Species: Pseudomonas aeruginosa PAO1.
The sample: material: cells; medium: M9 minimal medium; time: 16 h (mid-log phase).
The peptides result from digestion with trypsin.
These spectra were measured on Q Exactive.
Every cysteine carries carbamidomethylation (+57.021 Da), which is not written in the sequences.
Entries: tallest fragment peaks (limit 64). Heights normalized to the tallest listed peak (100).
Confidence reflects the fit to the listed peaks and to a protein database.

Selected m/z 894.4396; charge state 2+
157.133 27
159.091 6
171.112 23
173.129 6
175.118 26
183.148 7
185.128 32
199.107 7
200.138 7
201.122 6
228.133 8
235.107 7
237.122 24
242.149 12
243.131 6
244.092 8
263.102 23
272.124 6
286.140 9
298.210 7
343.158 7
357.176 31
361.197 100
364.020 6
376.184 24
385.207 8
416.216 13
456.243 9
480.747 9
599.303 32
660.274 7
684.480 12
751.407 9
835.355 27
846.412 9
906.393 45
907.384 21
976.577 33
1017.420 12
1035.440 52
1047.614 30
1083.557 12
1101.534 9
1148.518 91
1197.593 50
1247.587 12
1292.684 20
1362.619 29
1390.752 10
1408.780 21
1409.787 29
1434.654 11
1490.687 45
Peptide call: ALLGADVLEATEEDWR (0.99)
Modified residues: none
Bond coverage: 10 of 15
Ions assigned:
175.118: y1 +R
361.197: y2 +W
835.355: y6
906.393: y7 +A
1035.440: y8 +E
1148.518: y9 +L
1247.587: y10 +V
1362.619: y11 +D
1490.687: y13 +GA
185.128: b2 +AL
298.210: b3 +L
1017.420: y8-H2O
157.133: a2
171.112: internal LG
242.149: internal LGA
243.131: internal LE
244.092: internal GAD
286.140: internal ADV
343.158: internal GADV
357.176: internal LGAD
159.091: imm W